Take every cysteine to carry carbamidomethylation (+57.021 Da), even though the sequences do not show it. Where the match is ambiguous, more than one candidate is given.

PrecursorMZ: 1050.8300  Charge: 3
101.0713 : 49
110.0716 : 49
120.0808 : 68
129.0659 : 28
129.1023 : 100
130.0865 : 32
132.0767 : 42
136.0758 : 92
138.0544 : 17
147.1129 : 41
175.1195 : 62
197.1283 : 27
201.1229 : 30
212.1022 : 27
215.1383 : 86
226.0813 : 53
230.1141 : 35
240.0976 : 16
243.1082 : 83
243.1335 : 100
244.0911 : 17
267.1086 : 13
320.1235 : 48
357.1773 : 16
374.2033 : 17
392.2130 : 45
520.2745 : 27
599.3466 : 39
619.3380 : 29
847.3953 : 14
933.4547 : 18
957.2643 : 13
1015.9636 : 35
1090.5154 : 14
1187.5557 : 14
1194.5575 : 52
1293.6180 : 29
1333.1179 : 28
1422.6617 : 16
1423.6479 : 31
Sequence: IENQ(deam)YETQITQIEHEVSSSGQEVQSSAK
Reliability: unlikely
Other contenders: IENQYETQ(deam)ITQIEHEVSSSGQEVQSSAK [unlikely]; IENQYETQITQ(deam)IEHEVSSSGQEVQSSAK [unlikely]; IENQYETQITQIEHEVSSSGQEVQSSAK with an M+1 precursor [unlikely]
Protein's organism: Homo sapiens
Fragment matches under the best match:
ion	m/z
Q immonium	101.0713
H immonium	110.0716
y1-H2O	129.1023
y1-NH3	130.0865
Y immonium	136.0758
y1	147.1129
y2-NH3	201.1229
internal-TQ-H2O	212.1022
a2	215.1383
internal-EN-H2O	226.0813
internal-TQ	230.1141
b2	243.1335
internal-EN	244.0911
internal-EH	267.1086
b3	357.1773
y4-H2O	374.2033
y4	392.2130
y5	520.2745
y6	619.3380
y9	933.4547
y11-NH3	1090.5154
y12	1194.5575
y13	1293.6180
y24(2+)	1333.1179
y14	1422.6617
b25(2+)	1423.6479

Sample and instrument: Sample source (organism): Homo sapiens. Conditions of this sample: material: peripheral blood mononuclear cells; treatment: inflammatory stimulation; extract: nuclear proteins; method: Q Exactive LC-MS/MS. Ion dissociation was performed by HCD.